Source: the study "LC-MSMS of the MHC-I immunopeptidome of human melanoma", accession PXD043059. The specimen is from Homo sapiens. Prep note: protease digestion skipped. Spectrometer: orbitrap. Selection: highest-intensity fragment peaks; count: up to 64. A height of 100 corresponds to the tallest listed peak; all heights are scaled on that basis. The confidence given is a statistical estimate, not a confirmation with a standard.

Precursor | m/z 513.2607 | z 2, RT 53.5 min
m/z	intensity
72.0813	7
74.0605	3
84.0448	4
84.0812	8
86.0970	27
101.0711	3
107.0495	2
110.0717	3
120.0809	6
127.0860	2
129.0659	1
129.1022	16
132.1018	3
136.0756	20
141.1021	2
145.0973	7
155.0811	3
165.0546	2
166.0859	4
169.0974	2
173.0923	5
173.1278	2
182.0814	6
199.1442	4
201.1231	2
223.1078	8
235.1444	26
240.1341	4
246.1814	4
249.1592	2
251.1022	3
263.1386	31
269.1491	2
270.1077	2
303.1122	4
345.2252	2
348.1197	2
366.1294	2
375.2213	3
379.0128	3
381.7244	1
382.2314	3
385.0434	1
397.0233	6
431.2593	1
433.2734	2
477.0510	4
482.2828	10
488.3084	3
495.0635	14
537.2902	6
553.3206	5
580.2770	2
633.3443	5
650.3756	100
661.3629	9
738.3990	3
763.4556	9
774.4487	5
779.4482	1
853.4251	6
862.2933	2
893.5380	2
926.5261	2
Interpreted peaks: y2 +KV at 246.1814; y3 +E at 375.2213; y4 +I at 488.3084; y6 +SY at 738.3990; y7 +D at 853.4251; b2 +AT at 173.0923; b2-H2O at 155.0811; b3-H2O at 270.1077; a2 at 145.0973; internal-DSY-H2O at 348.1197; internal-DSY at 366.1294; imm(V) at 72.0813; imm(T) at 74.0605; imm(E-H2O) at 84.0448; imm(K-NH3) at 84.0812; imm(L/I) at 86.0970; imm(Y) at 136.0756
Ranked matches:
* ATDSYIEKV, high
Mods: none | Molecular formula: C45H72N10O17 | Calculated monoisotopic mass: 1024.5077 Da | Precursor error: -0.8 ppm | Matched intensity: 24% | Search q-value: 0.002 | Protein: DNA-directed RNA polymerase III subunit RPC2 (POLR3B, Q9NW08) | Measured neutral mass: 1024.507 Da | Order not fixed by the main ion series: A1-T2, S4-Y5, K8-V9
Another precursor seems to contribute: VYIPAHGRL (2+, m/z 513.30): y1 at 132.1018; b2 at 263.1386; y3 at 345.2252; y4 at 482.2828; y5 at 553.3206; y6 at 650.3756; y7 at 763.4556